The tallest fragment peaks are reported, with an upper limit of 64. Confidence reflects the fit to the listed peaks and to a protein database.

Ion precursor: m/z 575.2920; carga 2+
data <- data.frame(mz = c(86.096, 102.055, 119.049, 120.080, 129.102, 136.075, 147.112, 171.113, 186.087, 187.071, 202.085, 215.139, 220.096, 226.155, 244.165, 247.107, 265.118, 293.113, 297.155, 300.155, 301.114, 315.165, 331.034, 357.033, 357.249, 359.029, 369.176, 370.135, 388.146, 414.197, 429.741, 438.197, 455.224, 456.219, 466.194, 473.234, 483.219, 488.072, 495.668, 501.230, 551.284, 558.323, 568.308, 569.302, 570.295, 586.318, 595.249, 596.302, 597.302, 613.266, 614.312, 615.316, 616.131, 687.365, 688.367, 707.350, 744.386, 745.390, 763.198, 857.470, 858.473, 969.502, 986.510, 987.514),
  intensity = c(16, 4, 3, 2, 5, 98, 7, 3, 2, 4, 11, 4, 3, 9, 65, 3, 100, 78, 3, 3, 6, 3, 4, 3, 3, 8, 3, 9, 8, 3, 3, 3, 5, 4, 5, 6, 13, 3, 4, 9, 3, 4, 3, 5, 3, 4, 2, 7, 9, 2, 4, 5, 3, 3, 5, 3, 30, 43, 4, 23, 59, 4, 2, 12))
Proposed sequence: YEIGENSIPK
Confidence: 0.99
Alternatives: -
Modifications: none
Theoretical neutral mass: 1148.5714 Da
Cleavages seen: 8 of 9
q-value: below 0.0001
Observed mass: 1148.569 Da
Residues whose order the peaks leave open: N6-S7
Fragment annotation: 86.096: immonium L/I | 102.055: immonium E | 129.102: y_1-H2O | 136.075: immonium Y | 147.112: y_1 | 171.113: int IG | 187.071: int GE | 226.155: y_2-H2O | 244.165: y_2 | 265.118: a_2 | 293.113: b_2 | 297.155: int NSI-H2O | 300.155: int EIG | 301.114: int GEN | 315.165: int NSI | 357.249: y_3 | 388.146: int GENS | 414.197: int IGEN | 558.323: y_5 | 687.365: y_6 | 744.386: y_7 | 857.470: y_8 | 986.510: y_9

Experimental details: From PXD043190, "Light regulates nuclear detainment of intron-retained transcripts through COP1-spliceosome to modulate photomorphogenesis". Organism(s): Arabidopsis thaliana. Sample conditions: genotype: DCS1 overexpression (YFP tag); treatment: immunoprecipitation bait DCS1 (YFP tag). Digestion enzyme: trypsin. Note that the data were acquired on Orbitrap Fusion with HCD fragmentation.